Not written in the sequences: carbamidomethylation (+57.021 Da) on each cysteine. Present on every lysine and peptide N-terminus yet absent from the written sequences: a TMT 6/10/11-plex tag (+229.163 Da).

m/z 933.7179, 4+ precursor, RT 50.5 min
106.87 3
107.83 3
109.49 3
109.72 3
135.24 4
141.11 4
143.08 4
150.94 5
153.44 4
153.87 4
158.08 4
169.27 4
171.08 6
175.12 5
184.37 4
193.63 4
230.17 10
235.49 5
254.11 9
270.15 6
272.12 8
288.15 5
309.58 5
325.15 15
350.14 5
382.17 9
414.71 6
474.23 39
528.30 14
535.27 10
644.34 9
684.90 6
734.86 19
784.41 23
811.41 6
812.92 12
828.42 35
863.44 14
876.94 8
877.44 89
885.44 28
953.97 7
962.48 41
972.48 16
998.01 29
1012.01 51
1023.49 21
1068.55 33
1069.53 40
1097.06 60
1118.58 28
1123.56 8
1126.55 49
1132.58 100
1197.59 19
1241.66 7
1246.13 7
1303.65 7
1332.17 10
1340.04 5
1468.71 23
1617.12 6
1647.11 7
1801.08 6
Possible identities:
1. GPSGP[+15.9949]P[+15.9949]GP[+15.9949]DGNKGEP[+15.9949]GVLGAP[+15.9949]GTAGPSGPSGLP[+15.9949]GER [0.70]
Neutral mass: 3730.842 Da
Annotated peaks:
- y1 +R, 175.12
- y4 +P[+15.9949]GE, 474.23
- y6 +GL, 644.34
- y8 +PS, 828.42
- y8^2+, 414.71
- y9 +G, 885.44
- y10 +S, 972.48
- y11 +P, 1069.53
- y11^2+, 535.27
- y12 +G, 1126.55
- y13 +A, 1197.59
- y16 +P[+15.9949]GT, 1468.71
- y16^2+, 734.86
- b4, 528.30
- b7 +P[+15.9949]P[+15.9949]G, 811.41
- b12^2+, 784.41
- b13^2+ +G, 812.92
- b14^2+ +E, 877.44
- b16^2+ +P[+15.9949]G, 962.48
- b17^2+ +V, 1012.01
- b18^2+ +L, 1068.55
- b19^2+ +G, 1097.06
- b20^2+ +A, 1132.58
- b24^2+, 1303.65
- b25^2+ +G, 1332.17
- int. GP[+15.9949]-28, 143.08
- int. GP[+15.9949], 171.08
- int. P[+15.9949]GT-18, 254.11
- int. P[+15.9949]GV, 270.15
- int. P[+15.9949]GT, 272.12
- cleaved tag, 230.17

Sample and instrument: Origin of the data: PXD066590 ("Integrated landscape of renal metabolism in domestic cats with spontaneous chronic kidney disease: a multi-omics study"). The material is from Felis catus. Recorded for this sample: material: kidney medulla. Digestion of the proteins employed trypsin. The measurements were made on Orbitrap Fusion Lumos.